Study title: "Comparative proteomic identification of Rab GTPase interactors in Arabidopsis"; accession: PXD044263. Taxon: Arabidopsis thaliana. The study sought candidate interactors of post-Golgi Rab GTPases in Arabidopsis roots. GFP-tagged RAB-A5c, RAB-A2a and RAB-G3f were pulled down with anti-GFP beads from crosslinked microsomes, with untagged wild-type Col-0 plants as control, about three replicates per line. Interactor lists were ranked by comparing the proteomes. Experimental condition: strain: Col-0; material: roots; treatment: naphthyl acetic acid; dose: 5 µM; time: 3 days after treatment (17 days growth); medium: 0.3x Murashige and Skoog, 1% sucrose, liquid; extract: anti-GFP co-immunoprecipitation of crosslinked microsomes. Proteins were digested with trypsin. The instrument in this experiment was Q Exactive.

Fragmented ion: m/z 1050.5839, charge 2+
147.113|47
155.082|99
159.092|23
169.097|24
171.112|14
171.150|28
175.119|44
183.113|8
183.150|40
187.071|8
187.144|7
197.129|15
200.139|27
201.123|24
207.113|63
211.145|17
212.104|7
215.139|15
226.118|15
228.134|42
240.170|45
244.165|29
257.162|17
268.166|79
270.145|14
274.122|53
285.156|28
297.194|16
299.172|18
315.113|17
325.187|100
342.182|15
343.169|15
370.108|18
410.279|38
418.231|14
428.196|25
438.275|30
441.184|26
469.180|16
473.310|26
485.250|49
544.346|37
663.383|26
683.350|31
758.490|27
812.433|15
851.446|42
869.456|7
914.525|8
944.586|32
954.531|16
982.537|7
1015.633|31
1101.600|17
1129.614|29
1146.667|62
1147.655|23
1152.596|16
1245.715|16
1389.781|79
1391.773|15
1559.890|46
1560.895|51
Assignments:
int PGIG 325.187
y14 1389.781
int PGI 268.166
y11 1146.667
b2 274.122
y16 13C 1560.895
y1 147.113
y16 1559.890
int GIG 228.134
y5 544.346
y9 944.586
y10 1015.633
int PGIGL 438.275
y11-NH3 1129.614
y7 758.490
y4 473.310
b4 428.196
int LAN 299.172
int C(cam)PG 315.113
y12 1245.715
Likeliest peptide: LC(cam)PGIGLGSVMASVTLANLVK
Probability: 99%
Competing matches: none
Chemical formula: C92H162N24O27S2
Calculated monoisotopic mass: 2099.1483 Da
Error: +2.4 ppm
Matched intensity: 45%
Cleavages seen: 12 of 20
Precursor neutral mass: 2099.153 Da
Stretches of unproven order: L1-C2, P3-G4, G6-L7, G8-S9, S13-V14, T15-L16, N18-V20